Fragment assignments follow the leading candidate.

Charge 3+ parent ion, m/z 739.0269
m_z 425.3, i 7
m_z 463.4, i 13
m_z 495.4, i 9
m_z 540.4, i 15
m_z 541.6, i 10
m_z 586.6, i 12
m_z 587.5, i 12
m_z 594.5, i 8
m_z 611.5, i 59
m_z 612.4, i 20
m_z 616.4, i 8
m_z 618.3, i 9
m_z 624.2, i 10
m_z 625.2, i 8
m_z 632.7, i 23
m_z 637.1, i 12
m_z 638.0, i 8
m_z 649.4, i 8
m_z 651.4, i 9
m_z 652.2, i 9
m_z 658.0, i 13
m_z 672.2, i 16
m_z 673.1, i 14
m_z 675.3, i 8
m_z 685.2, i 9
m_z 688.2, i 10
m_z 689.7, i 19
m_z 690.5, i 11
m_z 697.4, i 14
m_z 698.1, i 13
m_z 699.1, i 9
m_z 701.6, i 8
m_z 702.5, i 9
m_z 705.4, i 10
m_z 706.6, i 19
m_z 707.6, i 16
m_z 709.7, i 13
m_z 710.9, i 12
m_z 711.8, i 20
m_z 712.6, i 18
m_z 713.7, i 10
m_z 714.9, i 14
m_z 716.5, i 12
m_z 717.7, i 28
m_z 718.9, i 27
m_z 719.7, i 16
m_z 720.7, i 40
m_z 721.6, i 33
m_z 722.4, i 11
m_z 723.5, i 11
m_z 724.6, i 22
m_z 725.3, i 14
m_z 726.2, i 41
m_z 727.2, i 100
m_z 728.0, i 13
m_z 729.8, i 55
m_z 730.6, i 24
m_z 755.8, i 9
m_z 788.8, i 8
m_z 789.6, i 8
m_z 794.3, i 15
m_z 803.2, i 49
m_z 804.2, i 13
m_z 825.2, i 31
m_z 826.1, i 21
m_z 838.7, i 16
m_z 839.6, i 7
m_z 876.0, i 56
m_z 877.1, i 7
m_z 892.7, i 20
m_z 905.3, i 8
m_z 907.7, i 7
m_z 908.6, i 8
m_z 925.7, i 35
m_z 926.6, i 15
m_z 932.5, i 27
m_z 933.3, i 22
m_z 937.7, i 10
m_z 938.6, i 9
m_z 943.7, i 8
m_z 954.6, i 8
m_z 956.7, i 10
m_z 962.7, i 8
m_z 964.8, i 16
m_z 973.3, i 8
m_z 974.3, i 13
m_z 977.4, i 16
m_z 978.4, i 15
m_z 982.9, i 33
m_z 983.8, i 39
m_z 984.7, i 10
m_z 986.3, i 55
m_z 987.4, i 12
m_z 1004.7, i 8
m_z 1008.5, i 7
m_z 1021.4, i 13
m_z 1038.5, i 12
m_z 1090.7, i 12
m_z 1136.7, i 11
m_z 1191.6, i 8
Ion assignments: 425.3 [y3+ +HIR], 540.4 [y4+ +N(deam)], 611.5 [y5+ +A], 724.6 [y6+ +I], 925.7 [y8+ +SN], 986.3 [y17++], 705.4 [b6+], 1090.7 [b9+ +KEQ], 1191.6 [b10+ +T], 689.7 [b12++ +VS], 803.2 [b14++ +NI], 964.8 [b17++ +AN(deam)H], 1021.4 [b18++ +I], 594.5 [y5-NH3+], 907.7 [y8-H2O+], 838.7 [y7+ or b15++], 612.4 [y5+ iso1], 926.6 [y8+ iso1]
Rank 1: LMSEEDKEQTVSNIAN(deam)HIR
How sure: very high, 98%
Chemical formula: C91H151N27O35S
Error: +0.1 ppm
Share of listed intensity explained: 22%
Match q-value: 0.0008

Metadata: The sample derives from Selaginella moellendorffii. Co-fractionation mass spectrometry of a native protein extract from the spike moss Selaginella moellendorffii to discover conserved protein complexes. One extract from green tissue was separated by size exclusion chromatography and by a triple-column ion exchange series, and each fraction was analysed by LC-MS/MS. Digestion enzyme: trypsin. Instrument for these spectra: Orbitrap Fusion Lumos. MS2 resolution: low (0.5 m/z tolerance).